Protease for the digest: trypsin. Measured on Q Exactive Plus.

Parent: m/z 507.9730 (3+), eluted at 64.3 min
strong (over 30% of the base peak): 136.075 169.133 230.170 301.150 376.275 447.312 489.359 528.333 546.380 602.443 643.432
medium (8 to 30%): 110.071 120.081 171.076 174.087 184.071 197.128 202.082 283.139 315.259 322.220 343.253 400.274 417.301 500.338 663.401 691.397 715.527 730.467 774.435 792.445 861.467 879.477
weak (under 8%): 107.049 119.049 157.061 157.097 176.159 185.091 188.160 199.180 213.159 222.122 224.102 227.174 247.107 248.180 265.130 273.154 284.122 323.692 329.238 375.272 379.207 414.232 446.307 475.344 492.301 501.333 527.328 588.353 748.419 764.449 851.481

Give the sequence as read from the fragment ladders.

For precursor m/z 507.9730 and charge 3+: neutral mass 1520.897 Da.

y series, reading in from the C-terminus, initial value water plus a proton (19.018):
y1 376.275: +357.257 = K(+229.16)
y2 447.312: +71.037 = A
y3 546.380: +99.068 = V
y4 643.432: +97.052 = P
y5 730.467: +87.035 = S
Gap from the last y ion to MH+: 791.44 = an open gap

For the b series, read from the N-terminus and start from a proton (1.007):
b1 343.253: +342.246 = L/I with the terminal +229.16
b2 400.274: +57.021 = G
b3 528.333: +128.059 = Q
b4 691.397: +163.064 = Y
b5 792.445: +101.048 = T
b6 879.477: +87.032 = S

Matched to (tmt)-LGQYTSPVAK(tmt), 1520.897 Da calc. The mass differences alone cannot distinguish L from I.

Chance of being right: 0.99
Peak assignments: y1 376.275 | y2 447.312 | y3 546.380 | y4 643.432 | y4 2+ 322.220 | y5 730.467 | b1 343.253 | b2 400.274 | b3 528.333 | b4 691.397 | b5 792.445 | b6 879.477 | b5-H2O 774.435 | b6-H2O 861.467 | a1 315.259 | a3 500.338 | a4 663.401 | a5 764.449 | a6 851.481 | int SP-CO 157.097 | int PV-CO 169.133 | int SP 185.091 | int PV 197.128 | imm(Y) 136.075 | whole tag 230.170